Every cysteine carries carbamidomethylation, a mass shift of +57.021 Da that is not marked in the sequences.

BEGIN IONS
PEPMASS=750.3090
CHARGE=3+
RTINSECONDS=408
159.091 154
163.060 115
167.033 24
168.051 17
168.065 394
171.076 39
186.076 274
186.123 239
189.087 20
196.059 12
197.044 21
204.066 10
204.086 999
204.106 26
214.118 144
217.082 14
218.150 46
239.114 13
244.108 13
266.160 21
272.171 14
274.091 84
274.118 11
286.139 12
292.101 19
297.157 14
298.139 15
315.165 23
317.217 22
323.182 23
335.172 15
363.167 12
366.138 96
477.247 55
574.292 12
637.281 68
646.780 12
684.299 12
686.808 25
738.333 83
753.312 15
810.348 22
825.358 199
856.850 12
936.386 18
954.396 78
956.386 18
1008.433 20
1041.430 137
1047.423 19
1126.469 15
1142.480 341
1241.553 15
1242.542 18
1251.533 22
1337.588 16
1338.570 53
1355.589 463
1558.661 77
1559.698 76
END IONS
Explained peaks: 218.15: y2+ +AK | 317.22: y3+ +V | 477.25: y4+ +C | 637.28: y5+ +C | 738.33: y6+ +T | 825.36: y7+ +S | 954.40: y8+ +E | 1041.43: y9+ +S | 1142.48: y10+ +T | 1241.55: y11+ +V | 214.12: b2+ +NV | 315.17: b3+ +T | 936.39: y8-H2O+ | 297.16: b3-H2O+ | 298.14: b3-NH3+ | 186.12: a2+ | 168.07: oxonium HexNAc-2H2O | 186.08: oxonium HexNAc-H2O | 204.09: oxonium HexNAc | 366.14: oxonium HexHexNAc | 1355.59: Y0+ | 1558.66: Y1+ | 171.08: int(TS-H2O) | 189.09: int(TS) | 217.08: int(SE)
Putative peptide: NVTSESTCCVAK with an N-glycan of about 892 Da, composition not settled, taking the precursor as the M+1 isotope peak [0.90]

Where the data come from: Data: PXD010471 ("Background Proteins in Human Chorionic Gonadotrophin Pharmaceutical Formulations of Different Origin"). Species sampled: Homo sapiens. Formulations dissolved in 50 mM TEAB, reduced with DTT, alkylated with iodoacetamide, trypsin-digested overnight; LC-MS/MS on a Q Exactive. enzyme=trypsin. These are HCD spectra acquired on Q Exactive.